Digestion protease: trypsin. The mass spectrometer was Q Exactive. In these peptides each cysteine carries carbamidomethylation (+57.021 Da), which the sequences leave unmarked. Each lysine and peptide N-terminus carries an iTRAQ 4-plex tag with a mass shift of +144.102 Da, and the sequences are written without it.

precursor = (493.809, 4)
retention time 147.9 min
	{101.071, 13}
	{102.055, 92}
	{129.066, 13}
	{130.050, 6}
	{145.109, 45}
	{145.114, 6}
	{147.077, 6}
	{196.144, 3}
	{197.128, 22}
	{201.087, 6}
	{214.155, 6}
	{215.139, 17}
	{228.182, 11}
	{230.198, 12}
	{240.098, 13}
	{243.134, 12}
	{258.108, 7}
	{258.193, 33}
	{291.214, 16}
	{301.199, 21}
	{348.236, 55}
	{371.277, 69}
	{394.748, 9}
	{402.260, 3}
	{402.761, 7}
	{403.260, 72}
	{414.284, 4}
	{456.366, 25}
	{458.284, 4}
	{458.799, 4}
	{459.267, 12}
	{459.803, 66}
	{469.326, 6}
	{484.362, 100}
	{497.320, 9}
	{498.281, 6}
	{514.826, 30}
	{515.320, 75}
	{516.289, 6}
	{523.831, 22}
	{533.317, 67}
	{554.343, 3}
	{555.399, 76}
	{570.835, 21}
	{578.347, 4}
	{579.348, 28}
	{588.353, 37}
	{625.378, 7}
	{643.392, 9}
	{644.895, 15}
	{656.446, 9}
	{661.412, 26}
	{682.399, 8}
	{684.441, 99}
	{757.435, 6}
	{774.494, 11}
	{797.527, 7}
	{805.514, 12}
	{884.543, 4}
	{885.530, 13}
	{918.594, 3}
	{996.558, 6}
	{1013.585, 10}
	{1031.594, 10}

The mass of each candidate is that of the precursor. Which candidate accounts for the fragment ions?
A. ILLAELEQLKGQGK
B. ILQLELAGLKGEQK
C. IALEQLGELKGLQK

Option: A; peptide: ILLAELEQLKGQGK. b and y ion matches: 16 for A, 4 for B and 2 for C.

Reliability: high
Peak annotations: 101.07 is Q immonium, 102.06 is E immonium, 145.11 is cleaved tag, 201.09 is internal AE, 215.14 is internal EL-28, 230.20 is a1, 240.10 is internal EQ-18, 243.13 is internal EL, 258.11 is internal EQ, 258.19 is b1, 291.21 is y1, 348.24 is y2, 371.28 is b2, 394.75 is y5-17(2+), 403.26 is y5(2+), 456.37 is a3, 458.28 is y3-18, 459.27 is y3-17, 459.80 is y6(2+), 484.36 is b3, 515.32 is y7-17(2+), 516.29 is y4-17, 523.83 is y7(2+), 533.32 is y4, 555.40 is b4, 579.35 is y8-18(2+), 588.35 is y8(2+), 643.39 is internal EQLK, 644.90 is y9(2+), 656.45 is a5, 684.44 is b5, 797.53 is b6, 805.51 is y5, 918.59 is y6